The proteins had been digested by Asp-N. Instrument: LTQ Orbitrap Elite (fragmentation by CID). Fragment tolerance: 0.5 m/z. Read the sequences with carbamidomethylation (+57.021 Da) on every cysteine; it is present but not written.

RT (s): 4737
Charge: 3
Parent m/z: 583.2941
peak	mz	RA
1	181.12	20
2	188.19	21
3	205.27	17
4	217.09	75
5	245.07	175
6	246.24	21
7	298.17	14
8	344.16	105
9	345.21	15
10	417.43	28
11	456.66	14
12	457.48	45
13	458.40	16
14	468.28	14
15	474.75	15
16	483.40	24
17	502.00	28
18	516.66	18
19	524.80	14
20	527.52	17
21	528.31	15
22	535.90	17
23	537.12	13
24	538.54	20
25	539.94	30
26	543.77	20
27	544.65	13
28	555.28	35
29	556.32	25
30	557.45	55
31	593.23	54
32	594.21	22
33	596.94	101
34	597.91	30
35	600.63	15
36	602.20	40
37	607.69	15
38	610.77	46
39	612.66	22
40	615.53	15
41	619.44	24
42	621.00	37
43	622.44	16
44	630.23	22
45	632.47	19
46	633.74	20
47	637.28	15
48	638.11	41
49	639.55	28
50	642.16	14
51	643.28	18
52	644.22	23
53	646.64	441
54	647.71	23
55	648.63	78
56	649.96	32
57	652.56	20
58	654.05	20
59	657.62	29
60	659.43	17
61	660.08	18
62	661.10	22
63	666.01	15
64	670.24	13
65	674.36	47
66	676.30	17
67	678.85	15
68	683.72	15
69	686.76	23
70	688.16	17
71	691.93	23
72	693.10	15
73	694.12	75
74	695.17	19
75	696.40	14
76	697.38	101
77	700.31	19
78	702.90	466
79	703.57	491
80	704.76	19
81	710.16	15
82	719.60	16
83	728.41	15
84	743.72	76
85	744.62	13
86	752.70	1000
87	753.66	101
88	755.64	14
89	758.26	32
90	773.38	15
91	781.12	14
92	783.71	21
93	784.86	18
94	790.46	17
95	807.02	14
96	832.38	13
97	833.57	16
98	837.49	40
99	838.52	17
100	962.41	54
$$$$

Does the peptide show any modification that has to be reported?
No, none to report.

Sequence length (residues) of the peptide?
Residues: 15.

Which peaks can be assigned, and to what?
674.36 is y_6, 837.49 is y_7, 483.40 is y_8²⁺, 539.94 is y_9²⁺, 596.94 is y_10²⁺, 646.64 is y_11²⁺, 702.90 is y_12²⁺, 752.70 is y_13²⁺, 245.07 is b_2, 344.16 is b_3, 457.48 is b_4, 555.28 is y_5-H2O, 217.09 is a_2, 458.40 is b_4+i, 838.52 is y_7+i

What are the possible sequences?
DEVLVNIKYTGVCHT 0.99

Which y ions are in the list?
y6, y7, y8, y9, y10, y11, y12 and y13.

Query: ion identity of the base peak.
m/z 752.70: y_13²⁺, the last 13 residues (VLVNIKYTGVCHT), charge 2+.

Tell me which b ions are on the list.
b2, b3 and b4.

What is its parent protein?
Alcohol dehydrogenase (adh1, P00332), residues 34 to 48.